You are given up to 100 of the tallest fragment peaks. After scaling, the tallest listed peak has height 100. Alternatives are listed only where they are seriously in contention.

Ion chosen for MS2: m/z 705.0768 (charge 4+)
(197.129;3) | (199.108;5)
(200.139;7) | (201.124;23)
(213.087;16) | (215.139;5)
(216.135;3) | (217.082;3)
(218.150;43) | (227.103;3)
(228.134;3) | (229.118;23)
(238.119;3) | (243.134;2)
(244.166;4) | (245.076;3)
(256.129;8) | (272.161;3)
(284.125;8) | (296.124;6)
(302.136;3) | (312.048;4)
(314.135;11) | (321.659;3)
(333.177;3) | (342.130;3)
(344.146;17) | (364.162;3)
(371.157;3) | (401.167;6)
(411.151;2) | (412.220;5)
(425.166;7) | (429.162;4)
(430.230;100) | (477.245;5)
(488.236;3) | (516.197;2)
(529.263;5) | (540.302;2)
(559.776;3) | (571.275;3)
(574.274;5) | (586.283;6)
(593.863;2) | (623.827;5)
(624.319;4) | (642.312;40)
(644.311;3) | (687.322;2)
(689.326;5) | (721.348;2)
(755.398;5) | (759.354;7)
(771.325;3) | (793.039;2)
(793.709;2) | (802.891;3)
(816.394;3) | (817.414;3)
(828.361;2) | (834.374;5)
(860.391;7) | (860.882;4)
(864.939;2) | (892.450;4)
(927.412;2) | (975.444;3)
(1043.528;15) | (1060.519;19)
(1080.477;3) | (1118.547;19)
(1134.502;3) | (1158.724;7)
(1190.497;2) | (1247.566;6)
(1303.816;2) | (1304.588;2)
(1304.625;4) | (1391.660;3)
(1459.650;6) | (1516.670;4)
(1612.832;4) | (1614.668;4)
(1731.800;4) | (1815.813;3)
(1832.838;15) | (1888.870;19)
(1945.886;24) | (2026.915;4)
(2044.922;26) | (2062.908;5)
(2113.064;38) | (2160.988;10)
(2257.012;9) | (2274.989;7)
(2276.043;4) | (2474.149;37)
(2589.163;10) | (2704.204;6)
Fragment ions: internal-PT (199.108), y2-H2O (200.139), a2 (201.124), internal-DP (213.087), internal-SK (216.135), internal-TD (217.082), y2 (218.150), internal-PE (227.103), b2 (229.118), internal-ED (245.076), internal-PDA (284.125), internal-DPT-H2O (296.124), internal-DPT (314.135), y6 2+ (321.659), y3 (333.177), internal-PED (342.130), b3 (344.146), internal-PEH (364.162), internal-PTDS (401.167), y4-H2O (412.220), internal-PDPD (425.166), internal-DDPT (429.162), y4 (430.230), internal-PEHI (477.245), internal-PTDSK (529.263), y10 2+ (559.776), y11 2+ (623.827), y6 (642.312), internal-PEHIPD (689.326), y7 (755.398), y19 3+ (759.354), y20 3+ (793.039), y13 2+ (802.891), y14 2+ (860.391), y8 (892.450), b10-H2O (1080.477), y10 (1118.547), y16 (1945.886), b17 (2062.908), y19 (2276.043), y21 (2474.149), y22 (2589.163), y23 (2704.204)
Best match: IDDPTDSKPEDWD[+57.0215]KPEHIPDPDAK
How sure: 0.65

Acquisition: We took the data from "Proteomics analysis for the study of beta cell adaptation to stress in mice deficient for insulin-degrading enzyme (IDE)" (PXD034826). Species: Mus musculus. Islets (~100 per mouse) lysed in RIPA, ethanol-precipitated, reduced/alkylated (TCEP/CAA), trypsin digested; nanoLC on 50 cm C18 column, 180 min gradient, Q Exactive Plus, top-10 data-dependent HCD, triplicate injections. Conditions of this sample: strain: NOD; material: pancreatic islets. The digest was prepared with trypsin. These are deconvoluted peaks, so an ion of higher charge, the precursor included, can appear at its 1+ m/z.